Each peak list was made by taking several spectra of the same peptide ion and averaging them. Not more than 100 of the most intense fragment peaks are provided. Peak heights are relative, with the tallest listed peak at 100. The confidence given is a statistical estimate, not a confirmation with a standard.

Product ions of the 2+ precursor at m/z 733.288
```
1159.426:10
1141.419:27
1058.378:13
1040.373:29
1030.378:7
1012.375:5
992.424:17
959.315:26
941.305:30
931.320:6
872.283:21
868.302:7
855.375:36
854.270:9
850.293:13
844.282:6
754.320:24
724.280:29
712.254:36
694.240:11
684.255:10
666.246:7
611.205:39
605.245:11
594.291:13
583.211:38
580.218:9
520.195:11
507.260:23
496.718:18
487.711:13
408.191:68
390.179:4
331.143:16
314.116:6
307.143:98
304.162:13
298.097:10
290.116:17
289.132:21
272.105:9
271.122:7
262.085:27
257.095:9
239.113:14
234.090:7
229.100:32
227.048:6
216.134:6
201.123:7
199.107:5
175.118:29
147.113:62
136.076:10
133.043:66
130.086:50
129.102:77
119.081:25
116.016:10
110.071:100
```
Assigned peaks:
ion	m/z
y1 +K	147.113
y2 +C[Carbamidomethyl]	307.143
y3 +T	408.191
y4 +V	507.260
y5 +S	594.291
y6 +C[Carbamidomethyl]	754.320
y7 +T	855.375
y8 +H	992.424
y8++	496.718
y10++ +GC[Carbamidomethyl]	605.245
b2 +C[Pyro-carbamidomethyl]I	257.095
b3 +G	314.116
b5 +C[Carbamidomethyl]H	611.205
b6 +T	712.254
b7 +C[Carbamidomethyl]	872.283
b8 +S	959.315
b9 +V	1058.378
b10 +T	1159.426
b10++	580.218
y1-H2O	129.102
y1-NH3	130.086
y2-H2O	289.132
y2-NH3	290.116
y3-H2O	390.179
y8-H2O++	487.711
b6-H2O	694.240
b7-H2O	854.270
b8-H2O	941.305
b9-H2O	1040.373
b10-H2O	1141.419
a1	116.016
a2	229.100
a5	583.211
a6	684.255
a7	844.282
a8	931.320
a9	1030.378
precursor-H2O++	724.280
int(VT)	201.123
int(TC[Carbamidomethyl]-CO)	234.090
int(HT)	239.113
int(TC[Carbamidomethyl])	262.085
int(C[Carbamidomethyl]H)	298.097
int(IGC[Carbamidomethyl])	331.143
H immonium	110.071
C(cam) immonium	133.043
Possible identities:
1. C[Pyro-carbamidomethyl]IGC[Carbamidomethyl]HTC[Carbamidomethyl]SVTC[Carbamidomethyl]K (99%)
Mods: cyclised carbamidomethylation on C1, carbamidomethylation on C4, carbamidomethylation on C7 and carbamidomethylation on C11
Calculated mass: 1464.5618 Da
Matched intensity: 89%
Backbone bonds with an ion: 10 of 11

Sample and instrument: The biological source of the sample is Escherichia coli. The spectra were recorded with HCD fragmentation.